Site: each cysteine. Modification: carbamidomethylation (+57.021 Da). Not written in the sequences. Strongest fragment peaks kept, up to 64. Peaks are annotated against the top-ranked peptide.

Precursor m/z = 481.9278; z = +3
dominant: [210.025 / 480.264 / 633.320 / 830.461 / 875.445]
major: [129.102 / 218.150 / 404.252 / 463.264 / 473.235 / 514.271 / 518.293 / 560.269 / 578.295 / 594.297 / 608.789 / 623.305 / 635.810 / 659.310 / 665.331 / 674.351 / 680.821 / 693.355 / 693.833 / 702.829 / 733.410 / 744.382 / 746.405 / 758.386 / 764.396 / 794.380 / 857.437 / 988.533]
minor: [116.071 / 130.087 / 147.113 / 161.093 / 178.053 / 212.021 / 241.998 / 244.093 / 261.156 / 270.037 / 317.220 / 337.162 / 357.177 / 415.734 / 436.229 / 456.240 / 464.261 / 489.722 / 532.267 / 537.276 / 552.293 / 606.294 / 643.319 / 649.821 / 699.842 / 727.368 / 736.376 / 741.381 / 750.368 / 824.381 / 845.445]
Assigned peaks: 875.445 = y8, 633.320 = y6, 988.533 = y9, 746.405 = y7, 404.252 = y3, 518.293 = y5, 129.102 = y1-H2O, 857.437 = y8-H2O, 147.113 = y1, 357.177 = b3, 130.087 = y1-NH3
Putative IDs:
1) LDQVIELN(deam)GGKEK, probability 0.99
Chemical formula: C62H106N16O23
Precursor mass error: -0.1 ppm
Explained intensity: 24%
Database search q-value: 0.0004
Neutral mass: 1442.762 Da

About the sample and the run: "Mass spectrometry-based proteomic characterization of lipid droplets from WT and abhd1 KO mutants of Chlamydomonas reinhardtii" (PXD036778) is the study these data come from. Source species: Chlamydomonas reinhardtii. Sample details: material: isolated lipid droplets; treatment: nitrogen starvation; genotype: wild type. For digestion, trypsin was used. The spectra were recorded on Q Exactive HF.